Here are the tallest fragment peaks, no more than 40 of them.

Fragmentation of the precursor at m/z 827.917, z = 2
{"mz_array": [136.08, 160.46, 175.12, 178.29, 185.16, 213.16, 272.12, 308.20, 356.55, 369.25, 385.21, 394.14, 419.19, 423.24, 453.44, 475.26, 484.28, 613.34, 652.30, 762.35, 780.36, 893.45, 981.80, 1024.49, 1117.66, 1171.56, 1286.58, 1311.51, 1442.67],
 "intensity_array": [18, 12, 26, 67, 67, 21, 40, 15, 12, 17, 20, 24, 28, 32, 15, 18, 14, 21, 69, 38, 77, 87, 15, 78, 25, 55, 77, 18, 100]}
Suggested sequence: VIK[Formyl]DFMIQGGDFTR
Chance of being right: 0.90
Modified residues: formylation on K3 | Chemical formula: C74H115N19O22S | Calculated monoisotopic mass: 1653.8185 Da | Explained intensity: 80% | Measured neutral mass: 1653.819 Da | Order taken from the database: V1-I2, G9-D11, F12-T13
Assignments:
y1: 175.12
a2: 185.16
b2: 213.16
int. K[Formyl]D: 272.12
b3: 369.25
int. IK[Formyl]D: 385.21
int. DFM: 394.14
int. K[Formyl]DF: 419.19
y3: 423.24
b4: 484.28
b5-18: 613.34
y6: 652.30
y7-18: 762.35
y7: 780.36
y8: 893.45
y9: 1024.49
y10: 1171.56
y11: 1286.58
y12: 1442.67

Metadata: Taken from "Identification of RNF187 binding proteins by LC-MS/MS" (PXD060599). The sample analysed here came from Homo sapiens. Experimental condition: strain: human spermatogonial stem cell line; material: cell lysate immunoprecipitate; treatment: Flag-RNF187 bait (anti-Flag IP); genotype: overexpression of Flag-RNF187; medium: DMEM/F-12 with 10% FBS; extract: anti-Flag immunoprecipitation, in-gel tryptic digest. The proteins underwent trypsin digestion. The mass spectrometer used for acquisition was Orbitrap Fusion Lumos. Peaks come from MaxQuant's processed lists, in which most multiply charged fragments are given as 1+.